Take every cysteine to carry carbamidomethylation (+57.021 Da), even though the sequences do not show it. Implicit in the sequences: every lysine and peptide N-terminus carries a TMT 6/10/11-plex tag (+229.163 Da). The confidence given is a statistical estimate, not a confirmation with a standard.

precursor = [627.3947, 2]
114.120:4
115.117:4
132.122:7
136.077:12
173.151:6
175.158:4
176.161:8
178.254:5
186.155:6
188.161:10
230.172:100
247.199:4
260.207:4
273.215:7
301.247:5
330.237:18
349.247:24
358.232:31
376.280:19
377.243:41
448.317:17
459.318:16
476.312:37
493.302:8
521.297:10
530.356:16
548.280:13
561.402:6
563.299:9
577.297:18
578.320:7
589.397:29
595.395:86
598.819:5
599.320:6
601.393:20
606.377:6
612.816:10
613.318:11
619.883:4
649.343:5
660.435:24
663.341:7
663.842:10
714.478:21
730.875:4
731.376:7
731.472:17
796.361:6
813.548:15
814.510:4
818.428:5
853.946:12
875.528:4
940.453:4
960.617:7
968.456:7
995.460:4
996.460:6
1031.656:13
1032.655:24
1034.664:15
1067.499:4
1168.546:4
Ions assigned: 376.280 = y1, 377.243 = b1, 476.312 = b2, 589.397 = b3, 660.435 = b4, 731.472 = b5, 459.318 = y2-CH4SO, 530.356 = y3-CH4SO, 601.393 = y4-CH4SO, 714.478 = y5-CH4SO, 813.548 = y6-CH4SO, 814.510 = b6-CH4SO, 349.247 = a1, 448.317 = a2, 561.402 = a3, 595.395 = parent-CH4SO++, 230.172 = intact tag
Best match: FVLAAM(ox)K (prob. 99%)
Molecular formula: C53[13C]8H102N10[15N]2O13S; Mass error: +10.3 ppm; Bonds covered: 6 of 6; From protein: ResB family protein (Dhaf_3358, B8G2M6); Protein positions: 303-309; Peptide ends: one end was not made by the enzyme; Stretches of unproven order: none

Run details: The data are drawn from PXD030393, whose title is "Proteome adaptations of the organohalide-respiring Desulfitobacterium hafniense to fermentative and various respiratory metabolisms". Material from Desulfitobacterium hafniense DCB-2 was analysed. Sample details: strain: DCB-2; material: cells; extract: OFF-Gel peptide fraction; fraction: 12. The proteins had been digested by trypsin. Setup: Orbitrap Fusion Lumos, HCD.